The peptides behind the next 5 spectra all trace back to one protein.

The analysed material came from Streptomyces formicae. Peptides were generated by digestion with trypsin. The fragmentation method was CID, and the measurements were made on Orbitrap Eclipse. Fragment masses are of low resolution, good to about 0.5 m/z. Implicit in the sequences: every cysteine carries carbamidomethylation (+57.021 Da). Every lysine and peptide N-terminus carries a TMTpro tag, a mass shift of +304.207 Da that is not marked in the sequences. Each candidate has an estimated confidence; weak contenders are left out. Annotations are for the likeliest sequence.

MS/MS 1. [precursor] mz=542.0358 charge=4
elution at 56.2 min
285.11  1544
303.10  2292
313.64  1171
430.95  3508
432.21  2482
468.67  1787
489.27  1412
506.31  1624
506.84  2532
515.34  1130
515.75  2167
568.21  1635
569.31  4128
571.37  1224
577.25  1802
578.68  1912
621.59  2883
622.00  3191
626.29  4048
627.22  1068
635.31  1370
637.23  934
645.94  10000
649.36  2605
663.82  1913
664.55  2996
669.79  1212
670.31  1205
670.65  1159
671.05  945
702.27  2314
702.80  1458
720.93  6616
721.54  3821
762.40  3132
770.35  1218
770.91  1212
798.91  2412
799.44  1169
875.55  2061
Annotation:
303.10 y2
432.21 y3
569.31 y4
626.29 y5
313.64 y5^2
577.25 y10^2
645.94 y11^2
430.95 y11^3
702.27 y12^2
489.27 b2
649.36 b3
762.40 b4
875.55 b5
506.84 b6^2
571.37 b7^2
635.31 b8^2
663.82 b9^2
720.93 b10^2
770.35 b11^2
798.91 b12^2
622.00 b14^3
285.11 y2-H2O or y4^2
627.22 y5 iso1
Hits:
1. ALCILHEQGNVGHEQR	99%

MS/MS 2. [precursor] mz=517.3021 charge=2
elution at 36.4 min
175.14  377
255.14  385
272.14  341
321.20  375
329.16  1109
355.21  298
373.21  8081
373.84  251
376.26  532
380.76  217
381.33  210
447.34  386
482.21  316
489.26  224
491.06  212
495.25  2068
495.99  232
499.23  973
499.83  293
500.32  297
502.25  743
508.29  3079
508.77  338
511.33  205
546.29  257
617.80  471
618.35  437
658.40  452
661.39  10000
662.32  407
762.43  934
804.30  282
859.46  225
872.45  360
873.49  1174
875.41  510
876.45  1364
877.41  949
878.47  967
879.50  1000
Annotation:
175.14 y1
272.14 y2
373.21 y3
658.40 y6
376.26 b1
447.34 b2
546.29 b3
661.39 b4
762.43 b5
859.46 b6
255.14 y2-NH3
355.21 y3-H2O
508.29 prec-H2O^2
662.32 b4 iso1
Hits:
1. AAVDTPR	99%

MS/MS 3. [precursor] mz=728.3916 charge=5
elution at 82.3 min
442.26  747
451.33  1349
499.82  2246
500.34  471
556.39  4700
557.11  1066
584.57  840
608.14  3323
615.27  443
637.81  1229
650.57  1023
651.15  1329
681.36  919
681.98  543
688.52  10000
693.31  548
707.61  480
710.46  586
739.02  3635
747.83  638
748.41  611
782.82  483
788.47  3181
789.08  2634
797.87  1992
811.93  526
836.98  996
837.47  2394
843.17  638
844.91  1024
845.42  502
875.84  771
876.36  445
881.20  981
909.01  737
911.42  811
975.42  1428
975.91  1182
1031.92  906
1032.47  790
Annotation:
451.33 y1
442.26 y2^2
499.82 y3^2
556.39 y4^2
637.81 y5^2
681.36 y6^2
739.02 y7^2
788.47 y8^2
844.91 y9^2
909.01 y10^2
747.83 b10^2
811.93 b11^2
875.84 b12^2
911.42 b13^2
975.42 b14^2
1031.92 b15^2
710.46 b3-H2O
Hits:
1. FLYAHDDEAQQQAQLVDSYIDKK	99%

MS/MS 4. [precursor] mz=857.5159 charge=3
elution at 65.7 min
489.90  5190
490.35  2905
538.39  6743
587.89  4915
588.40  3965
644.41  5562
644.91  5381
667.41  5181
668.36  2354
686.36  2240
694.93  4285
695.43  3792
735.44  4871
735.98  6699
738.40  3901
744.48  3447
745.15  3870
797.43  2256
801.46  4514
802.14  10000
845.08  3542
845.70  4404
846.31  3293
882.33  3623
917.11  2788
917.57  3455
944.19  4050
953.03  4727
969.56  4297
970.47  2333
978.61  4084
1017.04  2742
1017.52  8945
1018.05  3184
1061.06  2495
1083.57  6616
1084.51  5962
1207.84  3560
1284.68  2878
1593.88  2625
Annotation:
538.39 y2
667.41 y3
738.40 y4
969.56 y7
1083.57 y8
797.43 y13^2
978.61 b4
489.90 b4^2
587.89 b6^2
644.41 b7^2
694.93 b8^2
744.48 b9^2
801.46 b10^2
845.08 b11^2
917.11 b13^2
953.03 b14^2
1017.52 b15^2
1061.06 b16^2
686.36 b8-H2O^2 or b8-NH3^2
882.33 y15^2 or y6
668.36 y3 iso1
970.47 y7 iso1
Hits:
1. KAGIPVITVNSGSAESK	99%

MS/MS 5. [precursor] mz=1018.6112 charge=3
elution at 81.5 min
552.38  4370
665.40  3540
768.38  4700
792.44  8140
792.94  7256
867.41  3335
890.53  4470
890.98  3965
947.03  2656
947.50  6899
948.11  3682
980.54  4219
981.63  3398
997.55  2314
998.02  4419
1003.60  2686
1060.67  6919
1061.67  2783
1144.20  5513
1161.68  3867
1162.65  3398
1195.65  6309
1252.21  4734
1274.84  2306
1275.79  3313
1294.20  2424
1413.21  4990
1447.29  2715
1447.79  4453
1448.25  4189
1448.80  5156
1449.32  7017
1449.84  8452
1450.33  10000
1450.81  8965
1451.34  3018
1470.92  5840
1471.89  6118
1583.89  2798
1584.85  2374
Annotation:
552.38 y2
665.40 y3
1003.60 y6
1060.67 y7
1161.68 y8
1274.84 y9
1470.92 y11
1144.20 y17^2
768.38 b4
867.41 b5
980.54 b6
1583.89 b10
792.44 b10^2
890.53 b12^2
947.50 b13^2
998.02 b14^2
1195.65 b18^2
1252.21 b19^2
1294.20 y20^2 or b20-NH3^2
1061.67 y7 iso1
1162.65 y8 iso1
1471.89 y11 iso1
1584.85 b10 iso1
Hits:
1. YNADVLGGGKPVLTGPQIITK	99%

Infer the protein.
Inositol transport system sugar-binding protein (KY5_6626, A0A291QJK5).

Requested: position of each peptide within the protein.
AAVDTPR (47-53), FLYAHDDEAQQQAQLVDSYIDKK (87-109), KAGIPVITVNSGSAESK (132-148), ALCILHEQGNVGHEQR (179-194), YNADVLGGGKPVLTGPQIITK (302-322).

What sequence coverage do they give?
The covered part amounts to 84 of 337 residues (25%).